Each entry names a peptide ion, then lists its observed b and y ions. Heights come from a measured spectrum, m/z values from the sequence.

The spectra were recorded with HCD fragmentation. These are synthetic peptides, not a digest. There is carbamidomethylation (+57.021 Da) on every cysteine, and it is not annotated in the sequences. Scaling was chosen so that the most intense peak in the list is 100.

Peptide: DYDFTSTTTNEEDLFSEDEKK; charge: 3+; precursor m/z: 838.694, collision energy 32
147.1128 13% y1, 275.2078 17% y2, 279.0975 79% b2, 394.1245 100% b3, 404.2504 12% y3,
441.7138 2% y7(2+), 519.2773 17% y4, 541.1929 4% b4, 642.2406 6% b5, 648.3199 12% y5,
684.8119 2% y11(2+), 735.3519 51% y6, 741.8334 7% y12(2+), 792.3572 12% y13(2+), 842.8810 13% y14(2+),
882.4203 35% y7, 893.4049 12% y15(2+), 936.9209 17% y16(2+), 987.4448 19% y17(2+), 995.5044 23% y8,
1060.9790 6% y18(2+), 1110.5314 26% y9, 1118.4924 8% y19(2+), 1239.5740 23% y10, 1368.6166 16% y11,
1482.6594 20% y12, 1583.7072 12% y13, 1684.7548 6% y14, 1785.8025 2% y15, 1872.8345 1% y16

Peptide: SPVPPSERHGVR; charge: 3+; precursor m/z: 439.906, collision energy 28
175.1190 3% y1, 185.0921 11% b2, 284.1605 5% b3, 468.2677 1% y4, 469.2518 12% y8(2+),
517.7781 100% y9(2+), 567.3123 19% y10(2+), 572.2989 1% b11(2+), 615.8387 3% y11(2+)

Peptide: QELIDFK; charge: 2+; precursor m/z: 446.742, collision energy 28
147.1128 20% y1, 258.1085 8% b2, 261.6497 1% y4(2+), 294.1812 100% y2, 318.1918 8% y5(2+),
371.1925 4% b3, 409.2082 59% y3, 484.2766 1% b4, 522.2922 34% y4, 599.3035 2% b5,
635.3763 32% y5, 764.4189 4% y6

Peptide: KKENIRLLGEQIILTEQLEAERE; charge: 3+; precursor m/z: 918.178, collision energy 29
129.1022 66% b2(2+), 148.0604 15% y1, 304.1616 11% y2, 433.2041 8% y3, 498.3217 11% b8(2+),
504.2412 14% y4, 591.3537 12% b10(2+), 633.2839 19% y5, 655.3830 78% b11(2+), 711.9250 100% b12(2+),
746.3679 20% y6, 768.4670 72% b13(2+), 825.0091 51% b14(2+), 874.4265 37% y7, 875.5329 12% b15(2+),
940.0542 11% b16(2+), 1003.4691 28% y8, 1104.5167 57% y9, 1217.6008 43% y10, 1248.6688 17% y21(2+),
1309.7587 11% b11, 1312.7163 10% y22(2+), 1330.6849 17% y11

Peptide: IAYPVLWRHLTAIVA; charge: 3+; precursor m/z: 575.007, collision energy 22
185.1284 18% b2, 189.1234 13% y2, 675.8877 13% b11(2+), 688.4141 24% y12(2+), 711.4062 33% b12(2+),
767.9483 100% b13(2+), 769.9457 47% y13(2+), 805.4643 22% y14(2+), 817.4825 29% b14(2+)

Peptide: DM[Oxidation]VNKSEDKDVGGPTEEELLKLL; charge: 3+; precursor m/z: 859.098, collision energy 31
132.1019 14% y1, 245.1860 56% y2, 263.0696 100% b2, 362.1380 38% b3, 373.2809 83% y3,
476.1810 22% b4, 486.3650 11% y4, 532.2399 10% b9(2+), 589.7534 73% b10(2+), 592.8423 10% y10(2+),
639.2875 29% b11(2+), 795.3593 13% b15(2+), 820.3505 14% b7, 924.4018 31% b17(2+), 935.3775 24% b8,
986.5097 13% y18(2+), 988.9231 89% b18(2+), 1045.4651 66% b19(2+), 1102.0072 52% b20(2+), 1107.5786 14% y20(2+),
1241.6987 14% y11, 1298.7202 18% y12

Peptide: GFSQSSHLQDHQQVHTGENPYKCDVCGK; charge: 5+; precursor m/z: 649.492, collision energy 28
147.1128 39% y1, 204.1343 47% y2, 205.0972 100% b2, 292.1292 19% b3, 364.1649 41% y3,
433.6966 20% y7(2+), 463.2333 30% y4, 563.7546 49% y9(2+), 594.2518 12% b6, 620.7761 37% y10(2+),
625.6224 15% b17(3+), 668.6367 26% b18(3+), 685.2974 47% y11(2+), 706.6510 21% b19(3+), 713.8081 22% y12(2+),
719.6582 25% y18(3+), 738.2909 75% y6, 764.3320 50% y13(2+), 790.3660 15% b14(2+), 800.6867 13% y20(3+),
832.8614 38% y14(2+), 838.3814 38% y21(3+), 844.3948 14% b8, 866.3859 42% y7, 942.0891 32% y24(3+),
946.4249 24% y16(2+), 1002.4514 16% b18(2+), 1126.5020 13% y9

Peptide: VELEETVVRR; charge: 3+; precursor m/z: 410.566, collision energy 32
175.1190 28% y1, 229.1183 20% b2, 265.1821 2% y4(2+), 315.7059 13% y5(2+), 331.2201 2% y2,
380.2272 24% y6(2+), 430.2885 3% y3, 444.7485 27% y7(2+), 501.2906 100% y8(2+), 529.3569 2% y4,
565.8118 59% y9(2+), 630.4045 5% y5, 759.4471 4% y6, 888.4897 3% y7

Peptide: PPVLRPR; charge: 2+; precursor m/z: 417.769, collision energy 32
175.1190 20% y1, 272.1717 3% y2, 369.2427 100% y6(2+), 541.3569 4% y4, 640.4253 7% y5,
737.4781 37% y6

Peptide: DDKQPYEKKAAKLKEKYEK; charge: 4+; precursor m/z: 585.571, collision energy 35
147.1128 72% y1, 231.0612 19% b2, 276.1554 22% y2, 284.1605 1% y4(2+), 348.6818 1% y5(2+),
359.1561 29% b3, 412.7292 14% y6(2+), 439.2187 33% y3, 445.9380 6% y11(3+), 468.2490 7% b12(3+),
469.2713 18% y7(2+), 487.2147 64% b4, 488.6363 26% y12(3+), 505.9437 5% b13(3+), 531.6505 3% y13(3+),
533.3188 10% y8(2+), 548.6420 11% b14(3+), 566.7853 6% b9(2+), 567.3137 23% y4, 568.8373 13% y9(2+),
584.2675 15% b5, 591.6562 3% b15(3+), 602.3038 4% b10(2+), 604.3559 49% y10(2+), 618.3559 100% y15(3+),
661.0421 5% y16(3+), 668.4034 48% y11(2+), 688.7090 4% b17(3+), 696.3563 38% y5, 701.8699 5% b12(2+),
703.7404 10% y17(3+), 731.7232 11% b18(3+), 732.4509 22% y12(2+), 742.0827 3% y18(3+), 747.3308 5% b6,
758.4119 3% b13(2+), 796.9722 17% y13(2+), 824.4512 24% y6, 876.3734 5% b7, 878.5038 13% y14(2+),
927.0302 18% y15(2+), 937.5353 14% y7, 1065.6302 3% y8, 1136.6674 4% y9, 1207.7045 4% y10